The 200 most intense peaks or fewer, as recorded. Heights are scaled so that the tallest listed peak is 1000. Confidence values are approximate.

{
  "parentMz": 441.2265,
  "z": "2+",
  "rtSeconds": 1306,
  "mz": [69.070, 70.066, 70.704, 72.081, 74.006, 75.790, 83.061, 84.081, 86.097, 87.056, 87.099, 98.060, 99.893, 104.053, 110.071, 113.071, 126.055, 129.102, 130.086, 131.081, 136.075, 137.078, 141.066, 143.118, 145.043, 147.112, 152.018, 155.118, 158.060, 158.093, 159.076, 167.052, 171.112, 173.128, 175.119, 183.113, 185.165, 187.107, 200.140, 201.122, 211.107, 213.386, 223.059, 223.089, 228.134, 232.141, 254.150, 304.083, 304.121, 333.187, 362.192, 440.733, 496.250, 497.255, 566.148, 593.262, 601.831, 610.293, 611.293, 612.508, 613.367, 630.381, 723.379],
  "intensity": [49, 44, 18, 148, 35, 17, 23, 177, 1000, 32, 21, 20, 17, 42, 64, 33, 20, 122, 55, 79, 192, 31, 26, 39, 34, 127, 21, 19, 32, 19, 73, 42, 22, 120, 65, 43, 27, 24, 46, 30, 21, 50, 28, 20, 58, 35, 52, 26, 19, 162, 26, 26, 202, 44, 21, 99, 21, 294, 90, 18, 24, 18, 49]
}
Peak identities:
- 175.12: y1 +R
- 232.14: y2 +G
- 333.19: y3 +T
- 496.25: y4 +Y
- 610.29: y5 +N
- 723.38: y6 +I
- 362.19: y6²⁺
- 159.08: b2 +AS
- 158.09: y1-NH3
- 593.26: y5-NH3
- 141.07: b2-H2O
- 254.15: b3-H2O
- 131.08: a2
- 173.13: int(SI-CO)
- 183.11: int(SI-H2O)
- 200.14: int(IN-CO)
- 201.12: int(SI)
- 228.13: int(IN)
- 86.10: immonium L/I
- 87.06: immonium N
- 136.08: immonium Y
- 87.10: immonium L/I isotope
- 137.08: immonium Y isotope
- 497.26: y4 isotope
- 611.29: y5 isotope
Top candidate: ASINYTGR
Probability correct: 99%
Chemical formula: C37H60N12O13
Theoretical neutral mass: 880.4403 Da
Precursor error: -2.1 ppm
Matched intensity: 65%
Cleavages seen: 6 of 7
Protein match: Uncharacterized domain 1-containing protein (SAMN05192540_3434, A0A1H4TDH6)
Protein positions: 78-85
Residues the ladder does not order: A1-S2

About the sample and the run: The sample was obtained from Maribacter sp. MAR_2009_72. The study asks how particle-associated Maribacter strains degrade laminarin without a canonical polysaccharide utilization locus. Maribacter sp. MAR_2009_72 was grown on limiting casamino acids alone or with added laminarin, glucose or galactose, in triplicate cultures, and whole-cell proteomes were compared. Sample details: strain: MAR_2009_72 (DSM 29384); material: cells; medium: HaHa_100V with 0.3 g/L casamino acids; treatment: galactose; dose: 2 g/L; time: harvest at OD600 0.25. The protein sample was treated with trypsin for digestion. Instrument used: Q Exactive HF. Fragmentation used: HCD.